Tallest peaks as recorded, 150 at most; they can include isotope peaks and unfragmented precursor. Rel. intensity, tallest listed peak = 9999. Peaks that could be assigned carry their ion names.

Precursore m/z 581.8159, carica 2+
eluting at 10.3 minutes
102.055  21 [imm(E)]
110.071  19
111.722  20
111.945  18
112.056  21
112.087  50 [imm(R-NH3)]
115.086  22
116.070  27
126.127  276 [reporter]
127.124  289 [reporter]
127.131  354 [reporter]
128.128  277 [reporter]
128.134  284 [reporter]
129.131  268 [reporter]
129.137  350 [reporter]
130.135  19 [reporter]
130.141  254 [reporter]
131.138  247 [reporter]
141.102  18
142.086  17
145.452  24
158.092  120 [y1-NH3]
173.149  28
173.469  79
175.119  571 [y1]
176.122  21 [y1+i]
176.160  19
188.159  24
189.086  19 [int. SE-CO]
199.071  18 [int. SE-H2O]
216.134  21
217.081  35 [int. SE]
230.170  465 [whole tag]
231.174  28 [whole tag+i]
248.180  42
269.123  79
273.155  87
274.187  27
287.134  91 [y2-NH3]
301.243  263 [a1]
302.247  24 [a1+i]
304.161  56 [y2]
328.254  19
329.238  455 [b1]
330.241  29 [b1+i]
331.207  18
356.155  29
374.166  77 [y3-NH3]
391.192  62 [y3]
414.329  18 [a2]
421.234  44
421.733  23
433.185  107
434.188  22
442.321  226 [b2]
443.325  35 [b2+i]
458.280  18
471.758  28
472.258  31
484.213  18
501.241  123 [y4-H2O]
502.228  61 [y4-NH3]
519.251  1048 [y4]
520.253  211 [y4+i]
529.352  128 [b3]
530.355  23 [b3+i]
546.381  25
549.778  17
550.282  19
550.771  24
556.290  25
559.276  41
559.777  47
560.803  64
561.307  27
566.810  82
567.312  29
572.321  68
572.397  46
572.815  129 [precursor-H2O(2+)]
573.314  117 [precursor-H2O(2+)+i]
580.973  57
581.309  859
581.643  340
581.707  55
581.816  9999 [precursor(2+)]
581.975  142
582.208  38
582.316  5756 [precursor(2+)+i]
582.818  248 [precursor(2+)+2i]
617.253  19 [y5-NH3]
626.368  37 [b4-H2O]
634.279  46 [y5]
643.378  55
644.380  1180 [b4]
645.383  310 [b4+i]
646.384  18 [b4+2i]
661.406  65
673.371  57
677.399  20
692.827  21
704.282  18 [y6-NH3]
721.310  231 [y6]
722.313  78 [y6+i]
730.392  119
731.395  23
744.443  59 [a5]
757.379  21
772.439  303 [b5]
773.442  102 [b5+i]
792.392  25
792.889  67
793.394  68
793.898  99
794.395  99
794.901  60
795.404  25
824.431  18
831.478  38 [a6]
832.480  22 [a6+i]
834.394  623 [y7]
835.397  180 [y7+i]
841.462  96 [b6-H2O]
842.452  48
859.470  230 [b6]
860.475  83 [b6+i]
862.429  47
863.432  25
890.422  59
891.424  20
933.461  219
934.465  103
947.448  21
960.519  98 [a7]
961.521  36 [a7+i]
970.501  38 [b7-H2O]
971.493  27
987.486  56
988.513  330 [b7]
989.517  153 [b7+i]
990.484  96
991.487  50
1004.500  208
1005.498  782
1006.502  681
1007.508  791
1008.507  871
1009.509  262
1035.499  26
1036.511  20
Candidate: (+229.16)-VISDQSER
Match confidence: 99%
Modifications: a TMT 6/10/11-plex tag on the N-terminus
Formula: C45[13C]4H84N13[15N]O18
Mass error: -1.7 ppm
Intensity explained: 77%
Cleavages seen: 7 of 7
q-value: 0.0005
Source protein: Coronin (CTHT_0070970, G0SFI7)
Taxon: Chaetomium thermophilum
Observed mass: 1161.617 Da
Residues whose order the peaks leave open: none

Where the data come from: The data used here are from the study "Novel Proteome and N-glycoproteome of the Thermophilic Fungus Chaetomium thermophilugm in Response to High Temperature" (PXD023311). The sample was obtained from Thermochaetoides thermophila. Recorded for this sample: strain: CGMCC 3.17990; material: mycelium; medium: CCM medium; time: 3 days growth; temperature: 30, 50 and 55 °C mixed in one TMT set; fraction: 5. Peptides were generated by digestion with trypsin. The mass spectrometer used was Q Exactive Plus, with HCD as the fragmentation method.